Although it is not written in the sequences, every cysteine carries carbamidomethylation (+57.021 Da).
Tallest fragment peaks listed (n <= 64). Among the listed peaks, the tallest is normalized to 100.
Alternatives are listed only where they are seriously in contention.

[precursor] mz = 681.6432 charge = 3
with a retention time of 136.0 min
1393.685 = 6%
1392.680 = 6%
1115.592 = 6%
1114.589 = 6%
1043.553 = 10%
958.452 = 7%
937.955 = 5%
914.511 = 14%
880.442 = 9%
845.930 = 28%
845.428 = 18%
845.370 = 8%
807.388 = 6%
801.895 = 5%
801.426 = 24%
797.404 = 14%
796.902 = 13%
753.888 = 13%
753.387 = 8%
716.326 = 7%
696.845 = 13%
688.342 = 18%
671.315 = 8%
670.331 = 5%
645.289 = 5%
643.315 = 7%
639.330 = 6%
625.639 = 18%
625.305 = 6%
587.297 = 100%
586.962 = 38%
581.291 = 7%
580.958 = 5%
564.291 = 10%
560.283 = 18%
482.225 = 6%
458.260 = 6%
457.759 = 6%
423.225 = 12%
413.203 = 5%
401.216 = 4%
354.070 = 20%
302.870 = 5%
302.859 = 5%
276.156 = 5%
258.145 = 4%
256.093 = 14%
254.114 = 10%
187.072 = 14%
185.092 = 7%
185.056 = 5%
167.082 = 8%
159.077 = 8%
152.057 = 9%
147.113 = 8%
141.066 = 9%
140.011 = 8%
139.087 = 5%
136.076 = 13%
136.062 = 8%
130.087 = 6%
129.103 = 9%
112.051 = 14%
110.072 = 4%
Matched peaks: 147.113 (y_1), 276.156 (y_2), 423.225 (y_3), 560.283 (y_4), 688.342 (y_5), 801.426 (y_6), 401.216 (y_6++), 914.511 (y_7), 457.759 (y_7++), 1043.553 (y_8), 1114.589 (y_9), 639.330 (y_10++), 1392.680 (y_11), 696.845 (y_11++), 753.387 (y_12++), 796.902 (y_13++), 845.428 (y_14++), 187.072 (b_2), 354.070 (b_3), 129.103 (y_1-H2O), 130.087 (y_1-NH3), 258.145 (y_2-H2O), 670.331 (y_5-H2O), 671.315 (y_5-NH3), 256.093 (b_3-H3PO4), 159.077 (a_2), 167.082 (int. PS-H2O), 185.092 (int. PS), 413.203 (int. PSID), 110.072 (immonium H), 136.076 (immonium Y), 458.260 (y_7++ M+1), 753.888 (y_12++ M+1), 797.404 (y_13++ M+1), 845.930 (y_14++ M+1), 1115.592 (y_9 M+1), 1393.685 (y_11 M+1)
Peptide matches: {"ADS[+79.9663]PSIDYAELLQHFEK": "99%"}
Modified residues: phosphorylation on S3 | Calculated monoisotopic mass: 2041.9034 Da | Mass error: +2.1 ppm | Share of listed intensity explained: 55% | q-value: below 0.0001 | Protein: Protein VAC14 homolog (VAC14, Q08AM6) | Protein's organism: Homo sapiens | Order taken from the database: A1-D2

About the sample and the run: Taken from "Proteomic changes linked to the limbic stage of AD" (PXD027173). Sampled organism(s): Homo sapiens. Sample conditions: material: brain tissue, entorhinal cortex; clinical group: Alzheimer's disease (Braak stage III-IV); extract: Fe(III)-IMAC phosphopeptide enrichment. For digestion, trypsin was used. Spectra were acquired by HCD fragmentation; the instrument was Q Exactive HF.